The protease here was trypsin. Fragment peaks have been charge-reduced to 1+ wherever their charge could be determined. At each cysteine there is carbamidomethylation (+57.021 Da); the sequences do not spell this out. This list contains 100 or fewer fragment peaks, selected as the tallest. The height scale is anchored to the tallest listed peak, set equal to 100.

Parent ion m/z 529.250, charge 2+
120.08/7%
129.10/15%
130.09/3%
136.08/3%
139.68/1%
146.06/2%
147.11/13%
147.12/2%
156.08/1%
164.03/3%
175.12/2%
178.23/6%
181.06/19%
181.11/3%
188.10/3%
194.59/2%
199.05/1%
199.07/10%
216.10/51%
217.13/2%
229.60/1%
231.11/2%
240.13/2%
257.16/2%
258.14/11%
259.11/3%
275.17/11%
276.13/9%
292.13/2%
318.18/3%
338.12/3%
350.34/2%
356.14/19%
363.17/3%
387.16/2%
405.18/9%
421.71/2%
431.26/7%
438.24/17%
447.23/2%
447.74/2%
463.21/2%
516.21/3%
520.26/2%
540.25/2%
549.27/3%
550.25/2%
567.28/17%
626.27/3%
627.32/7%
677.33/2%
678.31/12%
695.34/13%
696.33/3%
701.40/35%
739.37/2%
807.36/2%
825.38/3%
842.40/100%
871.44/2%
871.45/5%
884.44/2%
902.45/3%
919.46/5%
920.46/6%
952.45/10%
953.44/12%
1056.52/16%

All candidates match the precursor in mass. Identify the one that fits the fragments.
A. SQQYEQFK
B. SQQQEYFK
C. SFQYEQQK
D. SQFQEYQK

Option D, SQFQEYQK. Match counts for b and y ions: 4 for A, 4 for B, 4 for C and 9 for D.

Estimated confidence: 0.99
Fragment matches: 147.11 y1, 275.17 y2, 438.24 y3, 567.28 y4, 695.34 y5, 842.40 y6, 421.71 y6^2, 216.10 b2, 363.17 b3, 129.10 y1-H2O, 130.09 y1-NH3, 257.16 y2-H2O, 258.14 y2-NH3, 549.27 y4-H2O, 550.25 y4-NH3, 677.33 y5-H2O, 678.31 y5-NH3, 825.38 y6-NH3, 952.45 y7-H2O, 953.44 y7-NH3, 199.07 b2-NH3, 188.10 a2, 276.13 int. QF, 292.13 int. YQ, 405.18 int. FQE, 120.08 immonium F, 136.08 immonium Y